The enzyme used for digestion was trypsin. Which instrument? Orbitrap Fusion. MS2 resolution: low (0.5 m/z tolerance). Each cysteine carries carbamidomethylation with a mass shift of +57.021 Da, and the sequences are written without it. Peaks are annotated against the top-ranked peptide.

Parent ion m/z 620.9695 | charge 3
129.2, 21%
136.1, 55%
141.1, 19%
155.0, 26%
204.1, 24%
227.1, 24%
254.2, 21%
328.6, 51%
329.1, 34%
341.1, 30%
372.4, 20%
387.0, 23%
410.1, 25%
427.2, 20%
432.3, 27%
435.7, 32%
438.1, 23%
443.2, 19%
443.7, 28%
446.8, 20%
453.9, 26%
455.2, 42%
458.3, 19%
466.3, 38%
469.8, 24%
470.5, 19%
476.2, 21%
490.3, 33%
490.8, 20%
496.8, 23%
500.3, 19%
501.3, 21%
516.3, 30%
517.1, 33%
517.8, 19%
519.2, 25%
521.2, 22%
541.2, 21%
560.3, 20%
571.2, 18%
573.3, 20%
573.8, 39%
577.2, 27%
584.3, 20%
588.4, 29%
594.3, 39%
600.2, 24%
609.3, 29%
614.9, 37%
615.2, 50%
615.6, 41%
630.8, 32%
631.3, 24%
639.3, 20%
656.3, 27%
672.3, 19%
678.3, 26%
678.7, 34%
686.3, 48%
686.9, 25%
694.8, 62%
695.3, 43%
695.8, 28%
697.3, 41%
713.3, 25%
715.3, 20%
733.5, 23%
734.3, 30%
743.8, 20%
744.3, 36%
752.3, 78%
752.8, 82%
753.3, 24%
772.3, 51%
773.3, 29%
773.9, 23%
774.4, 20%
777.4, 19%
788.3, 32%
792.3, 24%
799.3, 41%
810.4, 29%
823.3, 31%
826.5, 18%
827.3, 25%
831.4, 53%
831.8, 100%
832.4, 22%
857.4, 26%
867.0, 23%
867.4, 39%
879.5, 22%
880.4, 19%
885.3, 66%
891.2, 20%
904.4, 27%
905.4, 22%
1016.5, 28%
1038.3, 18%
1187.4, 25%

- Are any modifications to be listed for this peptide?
  Nope.

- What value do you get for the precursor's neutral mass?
  (m/z − 1.00728) × 3 = 1859.887 Da.

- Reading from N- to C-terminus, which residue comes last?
  Arginine (R).

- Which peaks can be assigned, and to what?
  y5 = 656.3; y9^2+ = 573.8; y10^2+ +N = 630.8; y11^2+ +Q = 694.8; y12^2+ +D = 752.8; y13^2+ +A = 788.3; y14^2+ +S = 831.8; y15^2+ +A = 867.4; b7 = 715.3; y3-H2O = 427.2; y5-NH3 = 639.3; b4-NH3 = 341.1; b5-H2O = 455.2; b6-NH3 = 584.3; b7-H2O = 697.3; b11-H2O^2+ = 594.3; y8^3+ or y5^2+ = 328.6; parent-H2O^3+ = 615.2; Y immonium = 136.1

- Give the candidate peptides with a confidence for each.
  QASADQNYLVDNPNRR (prob. 98%)

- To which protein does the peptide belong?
  NAD-dependent epimerase/dehydratase (Tery_2262, Q112T4), residues 293 to 308.

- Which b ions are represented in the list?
  b7.

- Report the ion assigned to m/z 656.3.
  The signal at m/z 656.3 corresponds to y5, namely the last 5 residues (NPNRR), charge 1+.